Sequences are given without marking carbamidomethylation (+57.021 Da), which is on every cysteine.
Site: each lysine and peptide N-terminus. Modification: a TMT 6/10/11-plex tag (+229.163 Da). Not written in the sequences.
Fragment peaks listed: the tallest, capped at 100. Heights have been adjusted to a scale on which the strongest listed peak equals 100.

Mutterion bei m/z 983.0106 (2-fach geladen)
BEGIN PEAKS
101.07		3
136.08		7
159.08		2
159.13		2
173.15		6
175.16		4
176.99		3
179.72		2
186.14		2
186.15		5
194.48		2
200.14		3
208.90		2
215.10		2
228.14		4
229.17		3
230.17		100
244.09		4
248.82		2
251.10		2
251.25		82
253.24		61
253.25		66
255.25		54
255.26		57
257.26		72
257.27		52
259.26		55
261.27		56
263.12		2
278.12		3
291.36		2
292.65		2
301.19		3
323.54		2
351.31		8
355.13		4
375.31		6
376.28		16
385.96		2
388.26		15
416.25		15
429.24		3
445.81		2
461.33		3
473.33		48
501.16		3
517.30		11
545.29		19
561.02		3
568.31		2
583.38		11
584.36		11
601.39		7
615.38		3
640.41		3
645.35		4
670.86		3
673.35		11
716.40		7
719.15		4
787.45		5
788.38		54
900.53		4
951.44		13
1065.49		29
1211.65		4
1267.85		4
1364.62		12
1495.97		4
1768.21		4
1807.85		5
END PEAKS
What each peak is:
230.17,intact tag
788.38,b4
473.33,y2
1065.49,b6
545.29,b2
376.28,y1
416.25,b1
388.26,a1
951.44,b5
1364.62,b9
517.30,a2
673.35,b3
583.38,y3-H2O
584.36,y3-NH3
136.08,imm. Y
601.39,y3
787.45,y5
900.53,y6
645.35,a3
101.07,imm. Q
Possible peptides:
#1 WEQDYNLADQPK (prob. 0.99)
Modified residues: only the fixed ones
Monoisotopic mass: 1964.0045 Da
Bonds covered: 10 of 11
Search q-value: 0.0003
From protein: Anoctamin (MGAL_10B007630, A0A8B6D6T7)
Location: 714-725
Protein's organism: Mytilus galloprovincialis

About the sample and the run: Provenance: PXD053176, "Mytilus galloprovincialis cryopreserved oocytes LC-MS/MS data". Sample from Mytilus galloprovincialis. Sample conditions: material: oocytes; multiplexed conditions: seawater control, DMSO 1.5 M, ethylene glycol 1.5 M, each cryoprotectant with flash freezing or monitored slow freezing; fraction: 4. Enzyme used for proteolysis: trypsin. Mass spectrometer used: LTQ Orbitrap Elite.